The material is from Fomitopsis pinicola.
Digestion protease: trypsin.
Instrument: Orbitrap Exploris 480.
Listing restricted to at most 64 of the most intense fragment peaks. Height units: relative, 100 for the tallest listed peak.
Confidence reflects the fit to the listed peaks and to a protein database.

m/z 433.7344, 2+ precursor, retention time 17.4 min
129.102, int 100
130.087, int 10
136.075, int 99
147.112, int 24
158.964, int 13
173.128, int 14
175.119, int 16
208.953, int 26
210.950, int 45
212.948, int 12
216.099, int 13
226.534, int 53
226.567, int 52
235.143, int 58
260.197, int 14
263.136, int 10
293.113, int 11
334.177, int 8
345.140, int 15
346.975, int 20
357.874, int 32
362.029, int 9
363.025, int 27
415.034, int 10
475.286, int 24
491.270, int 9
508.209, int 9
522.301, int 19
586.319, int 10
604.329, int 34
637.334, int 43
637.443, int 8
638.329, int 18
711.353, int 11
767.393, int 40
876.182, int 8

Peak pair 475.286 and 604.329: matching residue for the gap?
With a residue mass of 129.043, glutamate (E) matches the gap of 129.043.

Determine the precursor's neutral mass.
Result 865.454 Da; calc: (m/z − 1.00728) × 2.

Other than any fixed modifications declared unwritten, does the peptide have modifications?
Negative.

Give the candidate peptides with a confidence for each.
1) VYESQLK (prob. 98%)

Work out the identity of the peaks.
147.112  y(1)
260.197  y(2)
475.286  y(4)
604.329  y(5)
767.393  y(6)
263.136  b(2)
129.102  y(1)-H2O
130.087  y(1)-NH3
586.319  y(5)-H2O
235.143  a(2)
345.140  ESQ internal
136.075  imm. Y

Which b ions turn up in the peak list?
b2.